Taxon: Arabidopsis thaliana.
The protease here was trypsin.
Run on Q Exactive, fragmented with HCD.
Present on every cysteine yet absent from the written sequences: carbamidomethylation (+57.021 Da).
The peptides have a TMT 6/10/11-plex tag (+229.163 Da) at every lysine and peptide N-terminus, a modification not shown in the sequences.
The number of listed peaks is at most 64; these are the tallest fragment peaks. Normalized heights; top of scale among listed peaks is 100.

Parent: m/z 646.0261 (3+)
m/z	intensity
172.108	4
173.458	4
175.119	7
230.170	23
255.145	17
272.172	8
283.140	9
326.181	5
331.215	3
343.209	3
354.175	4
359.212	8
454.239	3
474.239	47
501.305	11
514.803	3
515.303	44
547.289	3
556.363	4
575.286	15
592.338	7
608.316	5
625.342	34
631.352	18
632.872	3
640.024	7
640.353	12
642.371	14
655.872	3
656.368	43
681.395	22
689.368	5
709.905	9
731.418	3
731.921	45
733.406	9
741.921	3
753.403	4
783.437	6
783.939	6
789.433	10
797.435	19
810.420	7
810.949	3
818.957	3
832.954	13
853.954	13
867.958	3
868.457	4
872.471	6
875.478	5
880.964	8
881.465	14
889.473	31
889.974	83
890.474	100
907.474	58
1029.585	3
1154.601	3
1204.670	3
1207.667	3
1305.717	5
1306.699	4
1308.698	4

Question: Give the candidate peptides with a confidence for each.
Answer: EDTPKPGQPGQAPR
Confidence: 99%
Alternatives: none

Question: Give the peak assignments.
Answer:
y1 175.119
y2 272.172
y3 343.209
y3(2+) 172.108
y6 625.342
y7 753.403
y8 810.420
y9 907.474
y9(2+) 454.239
y10(2+) 632.872
y11(2+) 681.395
y12(2+) 731.921
y13(2+) 789.433
b1 359.212
b2 474.239
b3 575.286
b5(2+) 515.303
b7(2+) 592.338
b8(2+) 656.368
b10(2+) 733.406
b11(2+) 797.435
b12(2+) 832.954
y2-17 255.145
y3-17 326.181
y6-17 608.316
b13-18(2+) 872.471
a1 331.215
a3 547.289
p-18(3+) 640.024
p-17(3+) 640.353
int PGQ 283.140
int PGQA 354.175
int TPK 556.363
intact tag 230.170

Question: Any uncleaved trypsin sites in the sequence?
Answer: There are none.